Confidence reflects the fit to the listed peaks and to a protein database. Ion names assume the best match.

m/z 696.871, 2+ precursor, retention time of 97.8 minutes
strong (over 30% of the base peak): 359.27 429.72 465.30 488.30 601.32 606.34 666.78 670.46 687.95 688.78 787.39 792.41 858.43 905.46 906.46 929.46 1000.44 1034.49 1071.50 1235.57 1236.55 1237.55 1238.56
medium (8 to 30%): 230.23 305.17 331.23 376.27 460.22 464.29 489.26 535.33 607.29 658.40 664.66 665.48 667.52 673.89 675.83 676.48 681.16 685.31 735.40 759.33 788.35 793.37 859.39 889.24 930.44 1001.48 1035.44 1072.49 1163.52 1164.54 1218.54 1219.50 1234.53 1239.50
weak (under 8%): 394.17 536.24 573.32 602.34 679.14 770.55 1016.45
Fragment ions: y2-NH3 at 305.17 | a1 at 331.23 | b1 at 359.27 | y3-NH3 at 376.27 | a2 at 460.22 | y4 at 464.29 | b2 at 488.30 | b2 M+1 at 489.26 | y5 at 535.33 | a3 at 573.32 | b3 at 601.32 | b3 M+1 at 602.34 | y6 at 606.34 | y6 M+1 at 607.29 | b4 at 658.40 | parent-H2O²⁺ at 687.95 | y7 at 735.40 | b5 at 787.39 | b5 M+1 at 788.35 | y8 at 792.41 | y8 M+1 at 793.37 | b6 at 858.43 | b6 M+1 at 859.39 | y9 at 905.46 | y9 M+1 at 906.46 | b7 at 929.46 | b7 M+1 at 930.44 | b8 at 1000.44 | b8 M+1 at 1001.48 | y10-H2O at 1016.45 | y10 at 1034.49 | y10 M+1 at 1035.44 | b9 at 1071.50 | b9 M+1 at 1072.49 | b10 at 1218.54 | b10 M+1 at 1219.50
Candidates, best first: {"(tmt)-EELGEAAAAFR": "firm, 99%"}
Calculated mass: 1391.7248 Da
Matched intensity: 66%
Bond coverage: 10 of 10
Protein: U8 snoRNA-decapping enzyme (NUDT16, Q96DE0)
Location: 79-89
Observed mass: 1391.727 Da
Residues whose order the peaks leave open: none

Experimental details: The sample analysed here came from Homo sapiens. Conditions of this sample: strain: OCI-AML3; material: cells. Cleaved with trypsin. The method of fragmentation was CID. Fragment masses are of low resolution, good to about 0.5 m/z.